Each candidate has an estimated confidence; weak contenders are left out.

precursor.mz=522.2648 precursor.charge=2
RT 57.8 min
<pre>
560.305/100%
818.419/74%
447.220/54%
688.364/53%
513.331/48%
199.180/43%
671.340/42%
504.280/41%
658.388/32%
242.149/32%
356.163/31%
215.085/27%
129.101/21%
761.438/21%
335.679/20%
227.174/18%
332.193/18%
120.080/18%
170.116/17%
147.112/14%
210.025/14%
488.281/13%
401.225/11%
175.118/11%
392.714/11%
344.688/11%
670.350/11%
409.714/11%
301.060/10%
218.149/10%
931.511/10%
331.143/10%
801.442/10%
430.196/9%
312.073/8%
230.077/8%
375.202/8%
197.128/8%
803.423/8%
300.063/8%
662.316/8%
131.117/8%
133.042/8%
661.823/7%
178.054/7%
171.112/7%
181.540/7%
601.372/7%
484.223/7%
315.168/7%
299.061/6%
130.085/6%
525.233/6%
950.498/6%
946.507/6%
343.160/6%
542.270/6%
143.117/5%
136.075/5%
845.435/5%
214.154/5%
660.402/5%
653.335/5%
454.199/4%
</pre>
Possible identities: {"C[Pyro-carbamidomethyl]VLQIDNAK": "75%"}
Assignments: y(1)-H2O = 129.10, y(1)-NH3 = 130.09, y(1) = 147.11, LQ-CO internal = 214.15, a(2) = 215.09, y(2) = 218.15, DN internal = 230.08, LQ internal = 242.15, y(3)-NH3 = 315.17, y(3) = 332.19, y(6)-H2O(2+) = 335.68, IDN internal = 343.16, y(6)(2+) = 344.69, b(3) = 356.16, y(7)-NH3(2+) = 392.71, y(7)(2+) = 401.23, y(4)-NH3 = 430.20, y(4) = 447.22, b(4) = 484.22, y(5) = 560.31, y(6)-H2O = 670.35, y(6)-NH3 = 671.34, y(6) = 688.36, y(7) = 801.44

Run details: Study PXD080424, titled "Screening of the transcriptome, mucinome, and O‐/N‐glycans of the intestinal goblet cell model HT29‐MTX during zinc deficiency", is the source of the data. The sample was sourced from Homo sapiens. Proteins were proteolysed with trypsin. Tandem mass spectra were obtained on Orbitrap Eclipse by means of HCD fragmentation.